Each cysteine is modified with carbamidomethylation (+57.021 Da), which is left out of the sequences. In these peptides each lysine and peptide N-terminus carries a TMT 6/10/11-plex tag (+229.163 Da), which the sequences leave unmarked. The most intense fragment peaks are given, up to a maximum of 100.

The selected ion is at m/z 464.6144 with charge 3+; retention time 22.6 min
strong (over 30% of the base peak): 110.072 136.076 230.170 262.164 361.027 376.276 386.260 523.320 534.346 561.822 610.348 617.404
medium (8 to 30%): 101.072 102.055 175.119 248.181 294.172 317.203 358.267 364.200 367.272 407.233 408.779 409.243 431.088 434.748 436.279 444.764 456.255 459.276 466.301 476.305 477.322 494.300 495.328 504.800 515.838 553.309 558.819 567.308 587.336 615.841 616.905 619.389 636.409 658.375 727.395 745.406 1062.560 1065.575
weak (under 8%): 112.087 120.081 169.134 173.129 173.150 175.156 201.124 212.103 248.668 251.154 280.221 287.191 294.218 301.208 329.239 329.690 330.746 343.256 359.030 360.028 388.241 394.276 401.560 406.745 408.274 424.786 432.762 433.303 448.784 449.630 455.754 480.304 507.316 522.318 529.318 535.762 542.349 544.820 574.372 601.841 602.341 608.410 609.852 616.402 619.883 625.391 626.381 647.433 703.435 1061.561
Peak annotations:
y1 +K 376.276
y3 +AS 534.346
y4 +L 647.433
b1 +A 301.208
b2 +S 388.241
b3 +A 459.276
b4 +Q 587.336
b5 +A 658.375
b6 +S 745.406
y1-H2O 358.267
b6-H2O 727.395
Q immonium 101.072
whole tag 230.170
Possible identities: {"ASAQASLASK": "very strong, 99%"}
Modifications: only the fixed ones | Formula: C54[13C]8H108N14[15N]2O19 | Calculated mass: 1390.8186 Da | Intensity explained: 23% | Protein match: Pericentriolar material 1 (Pcm1, A0A8I5ZUW5) | Location: 1381-1390 | Protein's organism: Rattus norvegicus | Residues whose order the peaks leave open: A8-S9

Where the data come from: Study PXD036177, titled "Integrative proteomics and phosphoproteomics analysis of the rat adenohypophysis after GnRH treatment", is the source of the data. Organism(s): Rattus norvegicus. Sample details: material: adenohypophysis; multiplexed conditions: negative control and GnRH (gonadorelin) treated. Proteolytic enzyme: trypsin. Instrument: Q Exactive HF; fragmentation: HCD.